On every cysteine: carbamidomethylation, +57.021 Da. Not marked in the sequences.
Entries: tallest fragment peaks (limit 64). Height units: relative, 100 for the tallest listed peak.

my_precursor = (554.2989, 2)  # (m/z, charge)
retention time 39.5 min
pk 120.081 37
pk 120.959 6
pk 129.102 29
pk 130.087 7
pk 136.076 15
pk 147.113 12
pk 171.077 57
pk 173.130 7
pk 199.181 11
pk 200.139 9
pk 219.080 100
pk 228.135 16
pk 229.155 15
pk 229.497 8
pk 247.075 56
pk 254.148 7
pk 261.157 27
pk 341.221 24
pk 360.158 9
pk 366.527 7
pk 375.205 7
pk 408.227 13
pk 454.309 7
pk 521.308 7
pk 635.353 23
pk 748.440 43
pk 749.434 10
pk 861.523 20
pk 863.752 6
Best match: DMLLNLFNK - 99%
Mods: none; Formula: C50H82N12O14S; Theoretical neutral mass: 1106.5794 Da; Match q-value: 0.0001; Order taken from the database: D1-M2
Assignments:
pk 120.081 37 = imm(F)
pk 120.959 6 = unassigned
pk 129.102 29 = y1-H2O
pk 130.087 7 = y1-NH3
pk 136.076 15 = unassigned
pk 147.113 12 = y1
pk 171.077 57 = unassigned
pk 173.130 7 = unassigned
pk 199.181 11 = unassigned
pk 200.139 9 = int. LN-CO
pk 219.080 100 = a2
pk 228.135 16 = int. LN
pk 229.155 15 = unassigned
pk 229.497 8 = unassigned
pk 247.075 56 = b2
pk 254.148 7 = unassigned
pk 261.157 27 = y2
pk 341.221 24 = int. LLN
pk 360.158 9 = b3
pk 366.527 7 = unassigned
pk 375.205 7 = int. NLF
pk 408.227 13 = y3
pk 454.309 7 = unassigned
pk 521.308 7 = y4
pk 635.353 23 = y5
pk 748.440 43 = y6
pk 749.434 10 = unassigned
pk 861.523 20 = y7
pk 863.752 6 = unassigned

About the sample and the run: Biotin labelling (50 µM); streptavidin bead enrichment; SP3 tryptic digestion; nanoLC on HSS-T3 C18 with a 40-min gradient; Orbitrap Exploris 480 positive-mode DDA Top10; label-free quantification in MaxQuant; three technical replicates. Sample details: organism: Plasmodium falciparum; strain: NF54; extract: streptavidin pull-down of biotinylated proteins; method: nanoLC-MS/MS Orbitrap Exploris 480 DDA positive mode. The protease used was trypsin. The data were collected using HCD fragmentation.